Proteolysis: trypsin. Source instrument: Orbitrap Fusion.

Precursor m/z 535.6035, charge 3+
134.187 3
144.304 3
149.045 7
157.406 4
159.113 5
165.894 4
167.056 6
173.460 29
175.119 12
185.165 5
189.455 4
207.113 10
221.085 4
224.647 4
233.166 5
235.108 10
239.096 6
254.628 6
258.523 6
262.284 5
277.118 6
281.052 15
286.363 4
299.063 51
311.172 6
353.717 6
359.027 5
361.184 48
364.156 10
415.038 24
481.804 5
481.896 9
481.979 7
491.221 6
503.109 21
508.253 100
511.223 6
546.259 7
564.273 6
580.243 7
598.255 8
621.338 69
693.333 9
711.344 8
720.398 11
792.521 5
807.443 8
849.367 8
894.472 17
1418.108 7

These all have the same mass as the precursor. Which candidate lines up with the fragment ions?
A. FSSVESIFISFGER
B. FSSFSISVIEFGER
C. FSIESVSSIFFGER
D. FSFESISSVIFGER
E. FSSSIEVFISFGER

D. Totals of matched b and y ions: 5 for A, 5 for B, 6 for C, 13 for D and 5 for E.

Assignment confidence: confident
Ion assignments:
m/z 508.253: y4
m/z 621.338: y5
m/z 361.184: y3
m/z 894.472: y8
m/z 175.119: y1
m/z 720.398: y6
m/z 364.156: int. SFE
m/z 235.108: b2
m/z 207.113: a2
m/z 693.333: b6-H2O
m/z 807.443: y7
m/z 598.255: b5
m/z 711.344: b6
m/z 580.243: b5-H2O
m/z 254.628: y4 2+
m/z 491.221: y4-NH3
m/z 277.118: int. FE
m/z 511.223: b4
m/z 311.172: y5 2+